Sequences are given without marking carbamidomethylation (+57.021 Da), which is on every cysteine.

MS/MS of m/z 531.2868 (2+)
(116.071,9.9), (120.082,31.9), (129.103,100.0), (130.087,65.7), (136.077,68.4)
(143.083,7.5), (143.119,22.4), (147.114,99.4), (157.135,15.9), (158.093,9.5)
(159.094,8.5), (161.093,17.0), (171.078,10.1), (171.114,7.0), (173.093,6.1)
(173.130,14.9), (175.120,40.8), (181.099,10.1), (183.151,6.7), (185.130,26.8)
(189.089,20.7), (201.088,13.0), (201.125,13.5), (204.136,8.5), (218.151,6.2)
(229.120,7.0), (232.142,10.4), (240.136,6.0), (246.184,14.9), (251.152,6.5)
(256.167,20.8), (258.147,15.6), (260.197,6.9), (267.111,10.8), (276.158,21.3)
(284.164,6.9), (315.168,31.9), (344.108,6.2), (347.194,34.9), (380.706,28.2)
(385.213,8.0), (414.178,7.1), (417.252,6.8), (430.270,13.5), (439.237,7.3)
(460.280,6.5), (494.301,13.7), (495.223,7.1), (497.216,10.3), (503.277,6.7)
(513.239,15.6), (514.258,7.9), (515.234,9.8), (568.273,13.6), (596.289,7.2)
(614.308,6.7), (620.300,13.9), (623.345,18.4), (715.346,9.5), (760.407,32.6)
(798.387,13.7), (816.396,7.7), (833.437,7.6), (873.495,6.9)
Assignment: TSIHEFTVK
Match confidence: near certain
Modifications: none
Precursor error: +3.5 ppm
Backbone bonds with an ion: 7 of 8
Organism: Bombyx mori
Measured neutral mass: 1060.559 Da
Peptide ends: one end was not made by the enzyme
Fragment annotation:
120.082: immonium F
129.103: y(1)-H2O
130.087: y(1)-NH3
147.114: y(1)
161.093: a(2)
171.078: b(2)-H2O
189.089: b(2)
246.184: y(2)
284.164: b(3)-H2O
380.706: y(6)++
414.178: HEF internal
439.237: b(4)
494.301: y(4)
568.273: b(5)
623.345: y(5)
715.346: b(6)
760.407: y(6)
798.387: b(7)-H2O
816.396: b(7)
873.495: y(7)

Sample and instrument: Origin (species): Bombyx mori. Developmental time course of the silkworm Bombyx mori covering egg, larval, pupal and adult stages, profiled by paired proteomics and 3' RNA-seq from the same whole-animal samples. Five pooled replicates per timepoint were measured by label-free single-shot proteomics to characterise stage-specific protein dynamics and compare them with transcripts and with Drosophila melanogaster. Protease for the digest: trypsin. The peptide ions were fragmented by HCD; the mass spectrometer was Orbitrap Exploris 480.